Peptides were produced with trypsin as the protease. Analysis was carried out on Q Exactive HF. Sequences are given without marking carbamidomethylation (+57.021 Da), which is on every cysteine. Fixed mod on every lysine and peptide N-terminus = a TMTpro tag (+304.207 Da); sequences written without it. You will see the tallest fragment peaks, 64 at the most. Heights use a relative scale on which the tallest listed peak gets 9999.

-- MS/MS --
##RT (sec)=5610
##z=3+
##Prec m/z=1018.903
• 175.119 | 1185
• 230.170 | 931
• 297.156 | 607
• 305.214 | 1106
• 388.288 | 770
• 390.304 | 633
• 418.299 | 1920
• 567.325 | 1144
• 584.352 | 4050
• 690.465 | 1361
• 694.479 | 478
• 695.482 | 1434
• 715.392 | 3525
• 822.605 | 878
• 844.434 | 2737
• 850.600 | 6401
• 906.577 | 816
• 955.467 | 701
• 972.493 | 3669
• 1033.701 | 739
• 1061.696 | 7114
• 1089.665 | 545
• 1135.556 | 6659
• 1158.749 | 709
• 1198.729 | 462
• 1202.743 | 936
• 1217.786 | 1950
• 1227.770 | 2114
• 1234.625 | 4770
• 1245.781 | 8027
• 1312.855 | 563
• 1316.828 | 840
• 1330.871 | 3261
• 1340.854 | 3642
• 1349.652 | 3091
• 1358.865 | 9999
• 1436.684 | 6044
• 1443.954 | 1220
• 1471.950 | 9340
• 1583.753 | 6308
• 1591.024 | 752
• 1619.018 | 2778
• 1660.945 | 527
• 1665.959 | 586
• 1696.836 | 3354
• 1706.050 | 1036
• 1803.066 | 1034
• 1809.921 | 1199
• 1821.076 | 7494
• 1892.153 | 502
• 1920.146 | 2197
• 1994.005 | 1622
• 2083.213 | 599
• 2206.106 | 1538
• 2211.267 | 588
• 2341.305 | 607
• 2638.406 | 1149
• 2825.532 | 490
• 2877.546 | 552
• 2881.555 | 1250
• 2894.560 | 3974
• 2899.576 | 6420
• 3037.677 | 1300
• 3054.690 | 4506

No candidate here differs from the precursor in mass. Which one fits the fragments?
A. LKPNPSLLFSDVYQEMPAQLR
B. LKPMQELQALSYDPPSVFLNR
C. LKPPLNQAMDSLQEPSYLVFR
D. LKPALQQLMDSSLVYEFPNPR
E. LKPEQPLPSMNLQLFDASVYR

It's A: LKPNPSLLFSDVYQEMPAQLR. Matching b and y ions: 26 for A, 3 for B, 3 for C, 3 for D and 3 for E.

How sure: 0.99
Peak assignments:
175.119: y1+
584.352: y5+
715.392: y6+
844.434: y7+
972.493: y8+
1135.556: y9+
1234.625: y10+
1349.652: y11+
1436.684: y12+
1583.753: y13+
1696.836: y14+
1809.921: y15+
1994.005: y17+
418.299: b1+
850.600: b2+
1061.696: b4+
1158.749: b5+
1245.781: b6+
1358.865: b7+
1471.950: b8+
1619.018: b9+
1706.050: b10+
1821.076: b11+
1920.146: b12+
2083.213: b13+
2211.267: b14+
567.325: y5-NH3+
955.467: y8-NH3+
1227.770: b6-H2O+
1340.854: b7-H2O+
1803.066: b11-H2O+
390.304: a1+
822.605: a2+
1033.701: a4+
1217.786: a6+
1330.871: a7+
1443.954: a8+
1591.024: a9+
1892.153: a12+
3054.690: parent+
297.156: PAQ internal
305.214: cleaved tag